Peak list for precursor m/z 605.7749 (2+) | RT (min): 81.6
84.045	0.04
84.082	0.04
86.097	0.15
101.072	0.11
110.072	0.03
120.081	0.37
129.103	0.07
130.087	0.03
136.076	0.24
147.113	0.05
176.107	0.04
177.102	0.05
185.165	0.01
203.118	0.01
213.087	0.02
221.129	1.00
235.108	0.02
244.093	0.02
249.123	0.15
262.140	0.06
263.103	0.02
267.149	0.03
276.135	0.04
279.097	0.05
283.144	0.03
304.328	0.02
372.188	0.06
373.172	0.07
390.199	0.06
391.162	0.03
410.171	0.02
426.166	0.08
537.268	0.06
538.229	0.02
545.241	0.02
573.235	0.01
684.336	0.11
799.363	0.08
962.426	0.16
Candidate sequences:
#1 TFYDFFQDK, probability 99%
Chemical formula: C59H75N11O17
Precursor error: +0.8 ppm
Matched intensity: 89%
Bonds covered: 7 of 8
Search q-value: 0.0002
Residues the ladder does not order: T1-F2
Marked peaks:
84.045: imm. Q-17
84.082: imm. K-17
101.072: imm. Q
120.081: imm. F
129.103: y1-18
130.087: y1-17
136.076: imm. Y
147.113: y1
221.129: a2
235.108: internal DF-28
244.093: internal QD
249.123: b2
262.140: y2
263.103: internal DF
276.135: internal FQ
279.097: internal YD
372.188: y3-18
373.172: y3-17
390.199: y3
391.162: internal FQD
410.171: internal DFF
426.166: internal FYD
537.268: y4
538.229: internal DFFQ
573.235: internal FYDF
684.336: y5
799.363: y6
962.426: y7

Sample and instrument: Digestion was done with trypsin. The spectra were recorded on Q Exactive.